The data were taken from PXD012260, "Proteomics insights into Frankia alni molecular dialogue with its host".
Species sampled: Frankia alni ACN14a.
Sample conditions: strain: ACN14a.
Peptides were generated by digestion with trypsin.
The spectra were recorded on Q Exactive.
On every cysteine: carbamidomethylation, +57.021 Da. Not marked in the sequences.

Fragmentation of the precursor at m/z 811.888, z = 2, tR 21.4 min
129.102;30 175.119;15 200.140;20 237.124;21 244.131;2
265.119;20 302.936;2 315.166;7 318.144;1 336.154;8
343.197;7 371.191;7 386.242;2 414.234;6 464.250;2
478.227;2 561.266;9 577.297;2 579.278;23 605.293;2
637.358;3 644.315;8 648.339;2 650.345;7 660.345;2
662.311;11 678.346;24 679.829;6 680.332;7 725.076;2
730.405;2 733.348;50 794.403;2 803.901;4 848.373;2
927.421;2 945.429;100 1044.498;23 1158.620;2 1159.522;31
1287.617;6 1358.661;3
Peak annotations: 175.119 y1, 200.140 int(AK), 237.124 a2, 244.131 int(KD), 265.119 b2, 315.166 int(AKD), 318.144 b3-18, 336.154 b3, 343.197 int(KDV), 414.234 int(AKDV), 464.250 b4, 478.227 y4, 561.266 b5-18, 579.278 b5, 644.315 y12(2+), 662.311 y6, 678.346 b6, 679.829 y13(2+), 680.332 y13(2+) isotope, 733.348 y7, 848.373 y8, 927.421 y9-18, 945.429 y9, 1044.498 y10, 1159.522 y11, 1287.617 y12, 1358.661 y13
Sequences that fit:
  TYAKDVPDAPSTSDR (confidence 0.99)
Elemental formula: C68H107N19O27
Calculated monoisotopic mass: 1621.7584 Da
Bond coverage: 10 of 14
Taxon: Frankia alni
Measured neutral mass: 1621.761 Da
Order taken from the database: T1-Y2, P10-S11, T12-D14